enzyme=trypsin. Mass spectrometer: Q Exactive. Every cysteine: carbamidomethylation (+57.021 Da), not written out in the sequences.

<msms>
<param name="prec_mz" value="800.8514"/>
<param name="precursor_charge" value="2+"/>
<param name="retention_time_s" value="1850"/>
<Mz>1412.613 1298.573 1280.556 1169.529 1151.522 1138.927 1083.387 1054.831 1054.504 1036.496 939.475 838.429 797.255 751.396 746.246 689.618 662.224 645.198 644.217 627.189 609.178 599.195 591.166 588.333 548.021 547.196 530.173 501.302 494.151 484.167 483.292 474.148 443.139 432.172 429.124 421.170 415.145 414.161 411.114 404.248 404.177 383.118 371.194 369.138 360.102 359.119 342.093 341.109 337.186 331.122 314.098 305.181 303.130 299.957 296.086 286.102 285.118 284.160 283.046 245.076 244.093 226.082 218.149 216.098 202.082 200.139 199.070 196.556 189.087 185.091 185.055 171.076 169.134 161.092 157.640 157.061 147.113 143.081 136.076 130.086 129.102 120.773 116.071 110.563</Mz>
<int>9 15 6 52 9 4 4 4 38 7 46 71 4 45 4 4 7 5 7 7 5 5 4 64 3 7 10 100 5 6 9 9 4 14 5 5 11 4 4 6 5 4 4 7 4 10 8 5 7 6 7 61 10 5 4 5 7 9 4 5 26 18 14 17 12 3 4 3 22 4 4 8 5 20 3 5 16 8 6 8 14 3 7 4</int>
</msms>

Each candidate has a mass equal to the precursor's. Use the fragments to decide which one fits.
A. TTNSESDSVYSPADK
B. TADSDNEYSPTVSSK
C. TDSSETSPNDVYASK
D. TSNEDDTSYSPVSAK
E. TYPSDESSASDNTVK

D, sequence TSNEDDTSYSPVSAK.

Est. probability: 99%
Peak labels: 501.302 is y5+, 838.429 is y8+, 588.333 is y6+, 305.181 is y3+, 1169.529 is y11+, 939.475 is y9+, 751.396 is y7+, 1054.504 is y10+, 244.093 is internal NE, 189.087 is b2+, 161.092 is a2+, 226.082 is internal NE-H2O, 216.098 is internal NE-CO, 147.113 is y1+, 1298.573 is y12+, 218.149 is y2+, 432.172 is b4+, 129.102 is y1-H2O+, 202.082 is internal SN, 415.145 is b4-NH3+, 530.173 is b5-NH3+, 303.130 is b3+, 359.119 is internal NED, 284.160 is internal SPV, 1412.613 is y13+, 1151.522 is y11-H2O+, 483.292 is y5-H2O+, 474.148 is internal NEDD, 171.076 is b2-H2O+, 342.093 is internal EDD-H2O, 130.086 is y1-NH3+, 285.118 is b3-H2O+, 644.217 is b6-H2O+, 1036.496 is y10-H2O+, 662.224 is b6+, 547.196 is b5+, 404.248 is y4+, 331.122 is internal SNE, 136.076 is imm. Y, 1280.556 is y12-H2O+, 245.076 is internal ED, 341.109 is internal NED-H2O, 286.102 is b3-NH3+, 645.198 is b6-NH3+, 404.177 is a4+, 360.102 is internal EDD, 414.161 is b4-H2O+, 371.194 is internal SPVS, 746.246 is b7-NH3+, 185.091 is internal SP, 200.139 is y2-H2O+